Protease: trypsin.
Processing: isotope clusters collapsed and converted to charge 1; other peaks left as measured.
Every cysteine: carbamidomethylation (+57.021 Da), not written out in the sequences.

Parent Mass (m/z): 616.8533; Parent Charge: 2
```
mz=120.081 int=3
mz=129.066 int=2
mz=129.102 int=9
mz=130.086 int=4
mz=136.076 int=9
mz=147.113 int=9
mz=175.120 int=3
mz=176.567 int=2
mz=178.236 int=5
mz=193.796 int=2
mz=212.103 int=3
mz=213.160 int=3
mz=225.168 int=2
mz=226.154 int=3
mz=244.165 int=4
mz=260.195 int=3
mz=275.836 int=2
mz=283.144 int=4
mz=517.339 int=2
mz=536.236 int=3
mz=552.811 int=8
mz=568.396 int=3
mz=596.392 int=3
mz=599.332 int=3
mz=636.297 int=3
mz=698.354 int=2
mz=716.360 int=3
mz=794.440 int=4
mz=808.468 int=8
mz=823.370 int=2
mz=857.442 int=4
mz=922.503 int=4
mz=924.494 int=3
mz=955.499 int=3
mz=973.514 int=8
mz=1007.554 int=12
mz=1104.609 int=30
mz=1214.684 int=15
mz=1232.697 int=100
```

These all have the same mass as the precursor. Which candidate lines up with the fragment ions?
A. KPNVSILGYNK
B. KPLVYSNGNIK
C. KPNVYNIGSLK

Selected: C, KPNVYNIGSLK.

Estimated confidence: confident
Assigned peaks:
y1: 147.113
y2: 260.195
y5: 517.339
y7: 794.440
y9: 1007.554
y10: 1104.609
y10(2+): 552.811
b2: 226.154
b6: 716.360
b9: 973.514
y1-H2O: 129.102
y1-NH3: 130.086
b6-H2O: 698.354
b9-H2O: 955.499
parent: 1232.697
imm Y: 136.076